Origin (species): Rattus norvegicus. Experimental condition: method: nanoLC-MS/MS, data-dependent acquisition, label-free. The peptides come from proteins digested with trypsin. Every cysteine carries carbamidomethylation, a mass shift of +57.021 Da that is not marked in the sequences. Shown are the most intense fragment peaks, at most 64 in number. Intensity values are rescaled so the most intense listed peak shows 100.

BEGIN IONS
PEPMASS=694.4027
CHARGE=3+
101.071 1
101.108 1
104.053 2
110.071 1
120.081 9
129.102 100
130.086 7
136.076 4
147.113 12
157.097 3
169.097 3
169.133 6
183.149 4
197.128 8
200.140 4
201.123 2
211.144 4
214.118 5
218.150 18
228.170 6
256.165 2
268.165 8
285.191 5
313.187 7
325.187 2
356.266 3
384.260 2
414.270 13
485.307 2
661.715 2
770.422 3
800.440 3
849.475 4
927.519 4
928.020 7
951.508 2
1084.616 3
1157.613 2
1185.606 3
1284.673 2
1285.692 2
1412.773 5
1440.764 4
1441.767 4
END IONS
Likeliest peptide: VKGVVSFPIRVEPGMAPVAK
Match probability: 0.90
Mods: none; Calculated monoisotopic mass: 2080.1867 Da; Precursor error: -0.2 ppm; Order not fixed by the main ion series: V1-K2, V5-E12, P13-M15, P17-V18
Annotation: y1 (147.11) | y2 (218.15) | y4 (414.27) | y5 (485.31) | y8 (770.42) | y16²⁺ (849.48) | y18²⁺ (927.52) | b2 (228.17) | b3 (285.19) | b4 (384.26) | y1-H2O (129.10) | y1-NH3 (130.09) | y2-H2O (200.14) | y2-NH3 (201.12) | b2-NH3 (211.14) | b3-NH3 (268.17) | a4 (356.27) | GVV internal (256.17) | imm(K) (101.11) | imm(M) (104.05) | imm(F) (120.08) | y18²⁺+i (928.02)